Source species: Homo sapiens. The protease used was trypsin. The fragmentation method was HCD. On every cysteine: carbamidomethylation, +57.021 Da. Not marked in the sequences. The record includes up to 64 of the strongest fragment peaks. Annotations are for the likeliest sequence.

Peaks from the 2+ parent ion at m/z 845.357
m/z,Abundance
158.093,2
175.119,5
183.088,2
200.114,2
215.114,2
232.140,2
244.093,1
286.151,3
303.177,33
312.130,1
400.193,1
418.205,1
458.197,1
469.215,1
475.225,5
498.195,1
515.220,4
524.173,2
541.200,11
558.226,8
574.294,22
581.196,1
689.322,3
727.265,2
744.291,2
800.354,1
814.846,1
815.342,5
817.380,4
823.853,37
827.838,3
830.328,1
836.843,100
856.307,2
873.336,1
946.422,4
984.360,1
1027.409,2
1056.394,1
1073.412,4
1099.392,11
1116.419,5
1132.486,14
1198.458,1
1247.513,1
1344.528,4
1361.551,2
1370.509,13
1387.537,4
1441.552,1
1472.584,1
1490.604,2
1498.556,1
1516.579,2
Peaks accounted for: {"y1+ +R": 175.119, "y2+ +G": 232.140, "y3+ +A": 303.177, "y4+ +D": 418.205, "y5+ +G": 475.225, "y6+ +V": 574.294, "y7+ +D": 689.322, "y8+ +Q": 817.380, "y9+ +E": 946.422, "y11+ +GE": 1132.486, "y12+ +D": 1247.513, "y14+ +GG": 1361.551, "y15+ +E": 1490.604, "b1+ +[Carbamyl]-R": 200.114, "b5+": 558.226, "b7+ +GE": 744.291, "b8+ +E": 873.336, "b10+ +QD": 1116.419, "b13+ +VGD": 1387.537, "y1-NH3+": 158.093, "y2-NH3+": 215.114, "y3-NH3+": 286.151, "y4-H2O+": 400.193, "y5-NH3+": 458.197, "y8-NH3+": 800.354, "y14-NH3+": 1344.528, "y15-H2O+": 1472.584, "b2-NH3+": 312.130, "b5-NH3+": 541.200, "b7-NH3+": 727.265, "b8-NH3+": 856.307, "b9-NH3+": 984.360, "b10-NH3+": 1099.392, "b11-NH3+": 1198.458, "b13-NH3+": 1370.509, "b14-NH3+": 1441.552, "b15-NH3+": 1498.556, "precursor-NH3++": 836.843, "int(QD)": 244.093}
Candidate: [Carbamyl]-REGGDGEEQDVGDAGR - confident, 99%
Explained intensity: 81%; Bond coverage: 13 of 15; From protein: Leucine-rich repeat-containing protein 47 (LRRC47, Q8N1G4); Protein positions: 291-306; Organism: Homo sapiens; Precursor neutral mass: 1688.699 Da